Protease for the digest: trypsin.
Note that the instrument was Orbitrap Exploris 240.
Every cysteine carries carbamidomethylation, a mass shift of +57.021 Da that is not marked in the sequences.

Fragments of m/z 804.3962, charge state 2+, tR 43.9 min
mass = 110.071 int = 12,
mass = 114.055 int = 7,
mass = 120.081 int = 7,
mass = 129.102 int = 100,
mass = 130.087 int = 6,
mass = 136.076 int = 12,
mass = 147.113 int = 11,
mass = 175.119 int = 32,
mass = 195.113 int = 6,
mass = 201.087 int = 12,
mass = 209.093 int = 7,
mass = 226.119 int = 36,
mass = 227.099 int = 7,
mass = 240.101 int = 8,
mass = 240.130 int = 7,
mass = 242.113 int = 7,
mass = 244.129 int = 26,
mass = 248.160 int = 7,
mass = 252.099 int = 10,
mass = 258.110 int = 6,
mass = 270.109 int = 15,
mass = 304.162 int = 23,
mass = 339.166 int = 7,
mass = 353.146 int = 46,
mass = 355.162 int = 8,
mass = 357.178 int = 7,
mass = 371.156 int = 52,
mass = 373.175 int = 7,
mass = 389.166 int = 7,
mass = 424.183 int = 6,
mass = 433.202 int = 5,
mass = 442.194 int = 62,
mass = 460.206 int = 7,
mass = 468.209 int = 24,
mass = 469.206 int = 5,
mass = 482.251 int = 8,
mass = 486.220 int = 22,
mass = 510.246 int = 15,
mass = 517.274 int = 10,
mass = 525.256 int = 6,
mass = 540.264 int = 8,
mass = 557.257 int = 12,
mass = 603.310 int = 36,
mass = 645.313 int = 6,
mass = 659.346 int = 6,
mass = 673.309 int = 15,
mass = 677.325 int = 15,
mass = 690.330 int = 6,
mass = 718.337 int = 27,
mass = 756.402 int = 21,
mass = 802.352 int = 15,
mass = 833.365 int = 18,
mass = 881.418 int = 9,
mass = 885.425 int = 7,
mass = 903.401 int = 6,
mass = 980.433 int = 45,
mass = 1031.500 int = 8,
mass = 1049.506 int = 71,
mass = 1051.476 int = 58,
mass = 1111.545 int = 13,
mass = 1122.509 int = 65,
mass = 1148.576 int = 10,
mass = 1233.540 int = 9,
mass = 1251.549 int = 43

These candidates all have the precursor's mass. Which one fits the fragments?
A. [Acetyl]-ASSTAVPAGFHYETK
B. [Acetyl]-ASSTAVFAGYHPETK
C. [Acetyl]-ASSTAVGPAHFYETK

Option A. Matched b and y ions by option: 12 for A, 9 for B and 10 for C.

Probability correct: 90%
Marked peaks:
110.07  Imm-H
114.06  b1
120.08  Imm-F
129.10  y1-18
130.09  y1-17
136.08  Imm-Y
147.11  y1
201.09  b2
226.12  int(PAG)
248.16  y2
270.11  b3-18
371.16  b4-18
389.17  b4
442.19  b5-18
460.21  b5
510.25  int(PAGFH)
525.26  y9(2+)
540.26  y4
673.31  int(PAGFHY)
677.33  y5
881.42  y7
1031.50  y9-18
1049.51  y9
1148.58  y10